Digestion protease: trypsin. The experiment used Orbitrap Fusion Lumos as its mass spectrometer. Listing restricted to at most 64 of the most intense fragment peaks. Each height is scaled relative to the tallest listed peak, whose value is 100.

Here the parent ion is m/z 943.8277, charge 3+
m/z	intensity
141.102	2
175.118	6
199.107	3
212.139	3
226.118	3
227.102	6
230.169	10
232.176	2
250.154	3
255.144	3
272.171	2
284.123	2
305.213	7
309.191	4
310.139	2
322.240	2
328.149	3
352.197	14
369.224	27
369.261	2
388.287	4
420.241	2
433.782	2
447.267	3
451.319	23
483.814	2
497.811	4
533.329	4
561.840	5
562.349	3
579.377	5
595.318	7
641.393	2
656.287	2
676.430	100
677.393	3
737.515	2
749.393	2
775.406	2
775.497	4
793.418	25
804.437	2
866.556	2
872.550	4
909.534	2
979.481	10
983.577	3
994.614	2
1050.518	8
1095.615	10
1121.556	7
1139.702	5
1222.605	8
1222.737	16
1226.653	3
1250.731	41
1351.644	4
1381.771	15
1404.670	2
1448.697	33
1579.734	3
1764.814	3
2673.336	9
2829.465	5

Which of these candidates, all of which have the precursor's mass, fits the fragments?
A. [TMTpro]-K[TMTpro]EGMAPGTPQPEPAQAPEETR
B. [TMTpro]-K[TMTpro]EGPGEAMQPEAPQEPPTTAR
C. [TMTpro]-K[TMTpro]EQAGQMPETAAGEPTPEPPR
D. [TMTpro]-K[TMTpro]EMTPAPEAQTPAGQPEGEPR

The answer is [TMTpro]-K[TMTpro]EQAGQMPETAAGEPTPEPPR, option C.

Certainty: 99%
Fragment ions:
* 1250.731 = b6
* 1448.697 = y14
* 369.224 = y3
* 793.418 = y7
* 1222.737 = a6
* 1381.771 = b7
* 352.197 = y3-NH3
* 979.481 = y9
* 1222.605 = y12
* 1050.518 = y10
* 1121.556 = y11
* 305.213 = intact tag
* 595.318 = y5
* 227.102 = internal PE
* 175.118 = y1
* 561.840 = b5^2
* 2829.465 = precursor
* 1351.644 = y13
* 533.329 = b4^2
* 497.811 = b3^2
* 199.107 = internal PT
* 1764.814 = y17
* 328.149 = internal PET
* 255.144 = y2-NH3
* 1579.734 = y15
* 433.782 = b2^2
* 804.437 = b9^2
* 994.614 = b3
* 310.139 = internal PET-H2O
* 272.171 = y2
* 737.515 = b1
* 866.556 = b2
* 369.261 = b1^2
* 775.406 = y7-H2O
* 284.123 = internal GEP